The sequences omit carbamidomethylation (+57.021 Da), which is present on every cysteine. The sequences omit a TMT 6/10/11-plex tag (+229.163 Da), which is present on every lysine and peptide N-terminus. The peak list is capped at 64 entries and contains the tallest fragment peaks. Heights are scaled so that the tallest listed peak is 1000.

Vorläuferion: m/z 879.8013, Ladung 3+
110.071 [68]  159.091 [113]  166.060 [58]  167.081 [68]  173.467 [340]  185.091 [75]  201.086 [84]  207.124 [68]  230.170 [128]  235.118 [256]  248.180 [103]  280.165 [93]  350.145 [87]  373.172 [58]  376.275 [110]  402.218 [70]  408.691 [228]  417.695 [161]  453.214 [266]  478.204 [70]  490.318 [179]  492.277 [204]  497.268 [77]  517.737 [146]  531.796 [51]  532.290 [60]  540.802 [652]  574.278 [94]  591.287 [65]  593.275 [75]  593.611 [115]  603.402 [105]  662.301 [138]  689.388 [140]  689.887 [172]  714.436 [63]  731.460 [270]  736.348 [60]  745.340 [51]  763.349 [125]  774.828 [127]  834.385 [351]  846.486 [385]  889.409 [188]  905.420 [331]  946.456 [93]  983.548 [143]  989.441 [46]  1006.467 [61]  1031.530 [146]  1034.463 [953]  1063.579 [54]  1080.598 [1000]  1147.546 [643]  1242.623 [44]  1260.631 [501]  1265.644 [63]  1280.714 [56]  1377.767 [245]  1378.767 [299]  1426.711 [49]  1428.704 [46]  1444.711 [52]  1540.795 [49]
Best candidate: GDMETAAELLPSIPHDQLNK
Certainty: high, 99%
Formula: C109[13C]8H191N27[15N]2O37S
Precursor error: -2.5 ppm
Matched intensity: 76%
From protein: Coatomer subunit beta' (CTHT_0037490, G0S7Y9)
Residues: 600-619
Neutral mass: 2636.382 Da
Interpreted peaks: y7 = 1080.598; b8 = 1034.463; y7^2 = 540.802; b9 = 1147.546; b10 = 1260.631; y5 = 846.486; b6 = 834.385; b7 = 905.420; y10 iso1 = 1378.767; y4 = 731.460; internal PH = 235.118; y10 = 1377.767; y6^2 = 492.277; y2 = 490.318; y10^2 iso1 = 689.887; y6 = 983.548; y10^2 = 689.388; b4 = 662.301; tag ion = 230.170; b5 = 763.349; y1 = 376.275; y3 = 603.402; internal PHD = 350.145; internal AE = 201.086; internal PS = 185.091; b2 = 402.218; internal PHDQ = 478.204; internal PS-18 = 167.081; internal PH-28 = 207.124; imm(H) = 110.071; internal PHDQL = 591.287; y4-17 = 714.436; a8 = 1006.467; y7-17^2 = 532.290; internal ETAA = 373.172; y9 = 1280.714; y7-17 = 1063.579; b12 = 1444.711; b5-18 = 745.340; y7-18^2 = 531.796; b12-18 = 1426.711; b10-18 = 1242.623

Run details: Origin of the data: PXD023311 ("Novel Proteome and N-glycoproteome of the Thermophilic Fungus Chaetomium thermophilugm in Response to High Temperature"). Derived from Thermochaetoides thermophila. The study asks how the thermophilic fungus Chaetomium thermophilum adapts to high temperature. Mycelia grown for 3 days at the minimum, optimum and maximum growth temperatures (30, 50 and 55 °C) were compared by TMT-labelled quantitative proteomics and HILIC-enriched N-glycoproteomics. Sample details: strain: CGMCC 3.17990; material: mycelium; medium: CCM medium; time: 3 days growth; temperature: 30, 50 and 55 °C mixed in one TMT set; fraction: 15. Digestion protease: trypsin. Measured on Q Exactive Plus (HCD).